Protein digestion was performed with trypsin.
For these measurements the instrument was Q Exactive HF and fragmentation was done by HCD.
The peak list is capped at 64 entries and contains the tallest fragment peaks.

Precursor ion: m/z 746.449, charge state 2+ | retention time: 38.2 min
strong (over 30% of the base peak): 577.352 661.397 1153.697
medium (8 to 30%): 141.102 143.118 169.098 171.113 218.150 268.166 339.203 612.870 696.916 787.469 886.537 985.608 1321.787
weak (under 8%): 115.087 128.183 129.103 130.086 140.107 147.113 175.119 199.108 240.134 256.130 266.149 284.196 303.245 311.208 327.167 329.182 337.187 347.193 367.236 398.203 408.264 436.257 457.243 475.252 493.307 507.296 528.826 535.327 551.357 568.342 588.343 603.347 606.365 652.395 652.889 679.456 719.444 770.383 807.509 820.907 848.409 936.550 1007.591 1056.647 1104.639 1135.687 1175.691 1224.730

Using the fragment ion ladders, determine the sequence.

The precursor is at m/z 746.449, its charge is 2+, and its neutral mass is 1490.883 Da.

y series | from C-terminus | start H2O + H+ (19.018):
y1 147.113: +128.095 = K
y2 218.150: +71.037 = A
y3 347.193: +129.043 = E
y4 475.252: +128.059 = Q
y5 603.347: +128.095 = K
y? 787.469: +184.122 = a mass that would fit A + L/I
y? 886.537: +99.068 = V
y? 985.608: +99.071 = V
y? 1056.647: +71.039 = A
y? 1153.697: +97.050 = P
y? 1224.730: +71.033 = A
y? 1321.787: +97.057 = P
From the last y ion to the whole peptide (MH+): 170.10 = a mass that would fit A + V, or G + L/I

Take a proton (1.007) as the start and read the b series from the N-terminus:
b2 171.113: +170.106 = a mass that would fit A + V, or G + L/I
b3 268.166: +97.053 = P
b4 339.203: +71.037 = A
b5 436.257: +97.054 = P
b6 507.296: +71.039 = A
b7 606.365: +99.069 = V

The steps fix [170.106]PAPAVV[184.122]KQEAK, where a mass stands for residues that they leave open.

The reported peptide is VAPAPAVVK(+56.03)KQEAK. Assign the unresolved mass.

The gap of 170.106 is VA, calculated 170.106.
The gap of 184.122 is K(+56.03), calculated 184.121.
Calculated mass 1490.882 Da; observed 1490.883 Da.

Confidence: 0.90
Peak assignments: y1-H2O = 129.103 | y1-NH3 = 130.086 | internal AP-CO = 141.102 | a2 = 143.118 | y1 = 147.113 | internal AP = 169.098 | b2 = 171.113 | y2 = 218.150 | internal APA = 240.134 | internal PAP = 266.149 | b3 = 268.166 | internal VK(+56.03) = 284.196 | a4 = 311.208 | y3-H2O = 329.182 | internal APAP = 337.187 | b4 = 339.203 | y3 = 347.193 | internal PAVV = 367.236 | a5 = 408.264 | b5 = 436.257 | y4-H2O = 457.243 | y4 = 475.252 | y8²⁺ = 493.307 | b6 = 507.296 | y9²⁺ = 528.826 | internal PAPAVV = 535.327 | internal PAVVK(+56.03) = 551.357 | y10-H2O²⁺ = 568.342 | y10²⁺ = 577.352 | y5 = 603.347 | b7 = 606.365 | y11²⁺ = 612.870 | y12-H2O²⁺ = 652.395 | y12-NH3²⁺ = 652.889 | y12²⁺ = 661.397 | internal PAVVK(+56.03)K = 679.456 | y13²⁺ = 696.916 | y6 = 787.469 | y7 = 886.537 | y8 = 985.608 | y9 = 1056.647 | y10-H2O = 1135.687 | y10 = 1153.697 | y11 = 1224.730 | y12 = 1321.787